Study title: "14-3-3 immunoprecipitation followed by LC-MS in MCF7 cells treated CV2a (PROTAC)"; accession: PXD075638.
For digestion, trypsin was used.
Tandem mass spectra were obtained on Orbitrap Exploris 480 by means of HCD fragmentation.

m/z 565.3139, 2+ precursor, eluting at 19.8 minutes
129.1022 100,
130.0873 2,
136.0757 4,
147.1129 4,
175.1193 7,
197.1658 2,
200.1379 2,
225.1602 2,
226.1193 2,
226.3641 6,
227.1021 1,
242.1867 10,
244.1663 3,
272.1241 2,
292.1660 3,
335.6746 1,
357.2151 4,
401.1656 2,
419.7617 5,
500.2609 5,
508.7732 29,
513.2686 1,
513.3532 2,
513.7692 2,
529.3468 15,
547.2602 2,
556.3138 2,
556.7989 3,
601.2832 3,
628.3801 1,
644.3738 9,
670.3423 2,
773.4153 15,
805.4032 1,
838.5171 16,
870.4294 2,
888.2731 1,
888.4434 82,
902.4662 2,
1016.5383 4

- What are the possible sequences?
  1. LKDEN[Deamidated]GALIR (confident)

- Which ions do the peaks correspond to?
  y1 at 175.1193, b2-17 at 225.1602, b2 at 242.1867, b3 at 357.2151, y9-17^2 at 500.2609, y9^2 at 508.7732, y5 at 529.3468, prec-18^2 at 556.3138, prec-17^2 at 556.7989, b5 at 601.2832, y6 at 644.3738, y7 at 773.4153, y8-18 at 870.4294, y8 at 888.4434, y9 at 1016.5383

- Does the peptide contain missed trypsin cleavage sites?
  Number missed: 1, directly after K2.